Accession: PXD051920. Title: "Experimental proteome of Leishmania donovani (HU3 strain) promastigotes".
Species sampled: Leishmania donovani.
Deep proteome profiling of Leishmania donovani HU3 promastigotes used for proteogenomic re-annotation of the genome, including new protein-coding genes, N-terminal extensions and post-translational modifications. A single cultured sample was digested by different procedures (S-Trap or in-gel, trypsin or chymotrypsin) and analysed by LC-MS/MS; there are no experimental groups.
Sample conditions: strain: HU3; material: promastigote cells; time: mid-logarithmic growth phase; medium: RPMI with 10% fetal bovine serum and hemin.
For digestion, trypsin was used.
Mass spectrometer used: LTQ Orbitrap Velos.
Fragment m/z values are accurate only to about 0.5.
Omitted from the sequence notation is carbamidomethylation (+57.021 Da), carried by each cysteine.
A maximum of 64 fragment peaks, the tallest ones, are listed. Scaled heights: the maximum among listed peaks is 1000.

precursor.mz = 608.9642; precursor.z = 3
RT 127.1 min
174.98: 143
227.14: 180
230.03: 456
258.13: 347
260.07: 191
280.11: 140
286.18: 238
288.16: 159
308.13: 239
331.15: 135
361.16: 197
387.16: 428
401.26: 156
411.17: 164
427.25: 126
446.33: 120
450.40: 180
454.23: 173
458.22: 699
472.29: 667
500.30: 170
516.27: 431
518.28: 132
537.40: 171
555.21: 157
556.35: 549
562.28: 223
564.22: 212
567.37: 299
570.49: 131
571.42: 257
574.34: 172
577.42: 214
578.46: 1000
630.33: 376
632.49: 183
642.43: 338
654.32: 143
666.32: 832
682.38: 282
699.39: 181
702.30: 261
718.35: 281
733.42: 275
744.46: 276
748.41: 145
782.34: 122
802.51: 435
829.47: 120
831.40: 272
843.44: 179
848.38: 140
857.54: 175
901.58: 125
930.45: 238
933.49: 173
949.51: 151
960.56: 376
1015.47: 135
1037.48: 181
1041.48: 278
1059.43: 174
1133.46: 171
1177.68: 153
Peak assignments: 174.98 y(1) +R | 361.16 y(2) +W | 458.22 y(3) +P | 733.42 y(5) +QF | 933.49 y(7) +GE(me) | 702.30 y(11)^2 | 666.32 b(6) | 949.51 b(9) +PEG
Candidate: HALTQDPEGE(me)QFPWR - 0.90
PTMs: methylation on E10; Molecular formula: C82H117N23O25; Mass error: +6.4 ppm; Share of listed intensity explained: 17%; Backbone bonds with an ion: 8 of 14; Precursor neutral mass: 1823.871 Da; Residues the ladder does not order: H1-T4, Q5-D6, P7-E8, Q11-F12